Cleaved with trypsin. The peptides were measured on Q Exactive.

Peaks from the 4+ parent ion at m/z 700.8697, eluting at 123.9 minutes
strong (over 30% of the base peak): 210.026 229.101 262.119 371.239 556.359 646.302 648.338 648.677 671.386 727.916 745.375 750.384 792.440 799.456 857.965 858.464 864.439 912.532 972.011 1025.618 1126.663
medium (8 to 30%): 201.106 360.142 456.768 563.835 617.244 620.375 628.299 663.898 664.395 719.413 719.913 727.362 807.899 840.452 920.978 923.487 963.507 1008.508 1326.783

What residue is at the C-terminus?
R, arginine.

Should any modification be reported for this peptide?
Modifications to report: none.

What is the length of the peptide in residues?
Residue count: 25.

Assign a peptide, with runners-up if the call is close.
DKEATTVLPMMEQSLTLLQDGKPVR - confident

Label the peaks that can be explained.
201.106 -> PM-CO internal | 229.101 -> PM internal | 360.142 -> PMM internal | 371.239 -> y3 | 456.768 -> y8++ | 556.359 -> y5 | 563.835 -> y10++ | 617.244 -> PMMEQ internal | 620.375 -> y11++ | 628.299 -> b6-H2O | 646.302 -> b6 | 648.338 -> y17+++ | 648.677 -> y17+++ M+1 | 663.898 -> y12++ | 664.395 -> y12++ M+1 | 671.386 -> y6 | 719.413 -> y13-NH3++ | 719.913 -> y13-NH3++ M+1 | 727.362 -> b7-H2O | 727.916 -> y13++ | 745.375 -> b7 | 792.440 -> y14++ | 799.456 -> y7 | 840.452 -> b8-H2O | 857.965 -> y15++ | 858.464 -> b8 | 912.532 -> y8 | 923.487 -> y16++ | 963.507 -> y17-NH3++ | 972.011 -> y17++ | 1025.618 -> y9 | 1126.663 -> y10 | 1326.783 -> y12